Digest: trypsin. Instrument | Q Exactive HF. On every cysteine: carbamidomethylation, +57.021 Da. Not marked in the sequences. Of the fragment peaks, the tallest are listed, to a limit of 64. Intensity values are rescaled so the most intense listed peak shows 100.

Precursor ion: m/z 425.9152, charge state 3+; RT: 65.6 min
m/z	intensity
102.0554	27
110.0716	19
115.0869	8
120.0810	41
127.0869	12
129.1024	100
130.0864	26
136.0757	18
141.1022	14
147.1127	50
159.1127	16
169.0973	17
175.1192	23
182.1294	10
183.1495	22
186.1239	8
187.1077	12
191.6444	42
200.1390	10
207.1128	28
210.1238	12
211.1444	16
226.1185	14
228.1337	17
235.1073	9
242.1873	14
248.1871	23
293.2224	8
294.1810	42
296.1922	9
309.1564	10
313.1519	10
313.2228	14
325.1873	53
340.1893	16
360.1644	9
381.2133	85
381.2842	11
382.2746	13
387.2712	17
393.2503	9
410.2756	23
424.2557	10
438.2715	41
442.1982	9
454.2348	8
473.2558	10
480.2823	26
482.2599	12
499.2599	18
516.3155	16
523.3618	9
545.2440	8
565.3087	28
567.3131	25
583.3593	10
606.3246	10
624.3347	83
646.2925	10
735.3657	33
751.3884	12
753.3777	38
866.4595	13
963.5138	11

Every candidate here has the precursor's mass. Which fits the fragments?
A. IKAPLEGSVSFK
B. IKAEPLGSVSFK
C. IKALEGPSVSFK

IKAPLEGSVSFK, candidate A. b and y ions with a match: 14 for A, 11 for B and 10 for C.

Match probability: 99%
Fragment annotation:
102.06  imm. E
120.08  imm. F
129.10  y1-H2O+
130.09  y1-NH3+
141.10  int. AP-CO
147.11  y1+
159.11  int. SV-CO
169.10  int. AP
183.15  int. PL-CO
187.11  int. SV
200.14  int. KA
207.11  int. SF-CO
211.14  int. PL
235.11  int. SF
242.19  b2+
294.18  y2+
313.22  b3+
340.19  int. PLE
381.21  y3+
393.25  b4-NH3+
410.28  b4+
473.26  y9-H2O++
480.28  y4+
482.26  y9++
523.36  b5+
567.31  y5+
606.32  y6-H2O+
624.33  y6+
735.37  y7-H2O+
753.38  y7+
866.46  y8+
963.51  y9+